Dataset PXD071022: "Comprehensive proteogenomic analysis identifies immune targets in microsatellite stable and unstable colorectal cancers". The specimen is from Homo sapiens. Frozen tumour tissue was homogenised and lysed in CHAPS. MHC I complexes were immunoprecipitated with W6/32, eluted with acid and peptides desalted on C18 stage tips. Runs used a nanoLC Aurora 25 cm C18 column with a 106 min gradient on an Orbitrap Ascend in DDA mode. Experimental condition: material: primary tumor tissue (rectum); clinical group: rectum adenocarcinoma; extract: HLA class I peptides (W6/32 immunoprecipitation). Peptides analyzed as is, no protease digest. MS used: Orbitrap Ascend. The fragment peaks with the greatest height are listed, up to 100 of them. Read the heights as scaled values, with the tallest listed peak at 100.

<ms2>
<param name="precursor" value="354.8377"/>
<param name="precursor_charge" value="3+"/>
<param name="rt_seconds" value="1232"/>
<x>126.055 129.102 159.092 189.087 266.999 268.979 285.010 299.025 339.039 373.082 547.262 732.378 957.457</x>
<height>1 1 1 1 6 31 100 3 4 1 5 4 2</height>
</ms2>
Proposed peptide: SENGKGREW
Confidence: 90%
Competing matches: none close
Elemental formula: C44H67N15O16 | Precursor error: +2.1 ppm | Share of listed intensity explained: 8% | Backbone bonds with an ion: 2 of 8 | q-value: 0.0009 | From protein: Uncharacterized protein KIAA0513 (KIAA0513, O60268) | Protein's organism: Homo sapiens | Measured neutral mass: 1061.491 Da
Interpreted peaks: 547.262 is y4 | 732.378 is y6 | 957.457 is y8-H2O | 189.087 is a2 | 159.092 is imm(W)